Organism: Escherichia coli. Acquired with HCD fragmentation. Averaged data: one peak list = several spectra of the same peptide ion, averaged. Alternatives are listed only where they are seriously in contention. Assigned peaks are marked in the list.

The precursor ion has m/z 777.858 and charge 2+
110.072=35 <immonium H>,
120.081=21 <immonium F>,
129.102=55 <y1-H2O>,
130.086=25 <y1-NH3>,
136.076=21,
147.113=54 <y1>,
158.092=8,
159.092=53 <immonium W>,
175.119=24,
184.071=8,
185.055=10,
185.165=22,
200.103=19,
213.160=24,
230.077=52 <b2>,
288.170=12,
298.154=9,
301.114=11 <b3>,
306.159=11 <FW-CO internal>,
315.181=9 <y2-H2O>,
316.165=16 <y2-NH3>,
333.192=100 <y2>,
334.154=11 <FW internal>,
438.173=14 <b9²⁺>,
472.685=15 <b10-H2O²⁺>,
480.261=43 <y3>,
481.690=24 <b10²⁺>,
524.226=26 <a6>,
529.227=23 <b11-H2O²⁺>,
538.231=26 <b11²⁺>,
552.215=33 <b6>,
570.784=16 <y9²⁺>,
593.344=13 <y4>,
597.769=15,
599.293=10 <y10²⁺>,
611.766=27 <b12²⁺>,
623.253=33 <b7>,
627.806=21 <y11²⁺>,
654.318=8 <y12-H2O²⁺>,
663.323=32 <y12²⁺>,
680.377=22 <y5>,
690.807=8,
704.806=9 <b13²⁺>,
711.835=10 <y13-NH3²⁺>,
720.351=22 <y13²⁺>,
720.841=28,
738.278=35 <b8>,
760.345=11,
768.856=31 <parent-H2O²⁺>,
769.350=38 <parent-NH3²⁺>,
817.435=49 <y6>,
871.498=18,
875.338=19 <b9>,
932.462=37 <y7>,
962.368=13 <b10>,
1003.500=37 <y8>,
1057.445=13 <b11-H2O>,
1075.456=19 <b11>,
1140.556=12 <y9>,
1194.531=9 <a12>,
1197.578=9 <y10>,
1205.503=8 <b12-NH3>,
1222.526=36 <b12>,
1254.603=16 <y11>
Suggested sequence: N(+0.98)NAGGHAN(+0.98)HSLFWK (confidence 55%); or NN(+0.98)AGGHAN(+0.98)HSLFWK (confidence 45%)
Positional isomers that this scan does not fully resolve.
Protein: Superoxide dismutase [Mn] (sodA, P00448); Protein positions: 74-87; Organism: Escherichia coli